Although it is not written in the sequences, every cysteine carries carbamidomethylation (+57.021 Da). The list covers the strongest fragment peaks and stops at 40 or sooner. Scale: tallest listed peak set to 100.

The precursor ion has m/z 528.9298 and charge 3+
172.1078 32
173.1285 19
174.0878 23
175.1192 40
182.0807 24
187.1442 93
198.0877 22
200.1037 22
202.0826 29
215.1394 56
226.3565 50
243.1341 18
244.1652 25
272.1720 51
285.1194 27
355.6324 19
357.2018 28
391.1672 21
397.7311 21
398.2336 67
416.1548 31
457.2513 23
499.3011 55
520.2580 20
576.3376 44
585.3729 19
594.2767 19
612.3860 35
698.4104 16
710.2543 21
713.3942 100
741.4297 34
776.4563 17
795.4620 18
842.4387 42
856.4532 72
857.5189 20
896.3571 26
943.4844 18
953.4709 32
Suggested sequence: CYDRDVSLSTGAIK [0.90]
Modified residues: only the fixed ones | Elemental formula: C66H109N19O24S | Mass error: +3.9 ppm | Intensity explained: 11% | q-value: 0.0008 | Precursor neutral mass: 1583.768 Da | Order not fixed by the main ion series: C1-D5, S9-K14
Interpreted peaks:
172.1078 32 unassigned
173.1285 19 unassigned
174.0878 23 unassigned
175.1192 40 unassigned
182.0807 24 unassigned
187.1442 93 unassigned
198.0877 22 unassigned
200.1037 22 unassigned
202.0826 29 unassigned
215.1394 56 unassigned
226.3565 50 unassigned
243.1341 18 unassigned
244.1652 25 unassigned
272.1720 51 unassigned
285.1194 27 unassigned
355.6324 19 b5^2
357.2018 28 unassigned
391.1672 21 unassigned
397.7311 21 unassigned
398.2336 67 unassigned
416.1548 31 unassigned
457.2513 23 unassigned
499.3011 55 unassigned
520.2580 20 unassigned
576.3376 44 y6
585.3729 19 unassigned
594.2767 19 unassigned
612.3860 35 unassigned
698.4104 16 unassigned
710.2543 21 b5
713.3942 100 unassigned
741.4297 34 unassigned
776.4563 17 y8
795.4620 18 unassigned
842.4387 42 unassigned
856.4532 72 unassigned
857.5189 20 y9-H2O
896.3571 26 b7
943.4844 18 unassigned
953.4709 32 unassigned

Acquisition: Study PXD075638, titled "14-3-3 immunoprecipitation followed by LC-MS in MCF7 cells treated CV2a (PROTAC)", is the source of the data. The sample derives from Homo sapiens. Conditions of this sample: strain: MCF7; material: cells; extract: pan-14-3-3 immunoprecipitation. The enzyme used for digestion was trypsin. Instrument used: Orbitrap Exploris 480. Fragmentation used: HCD.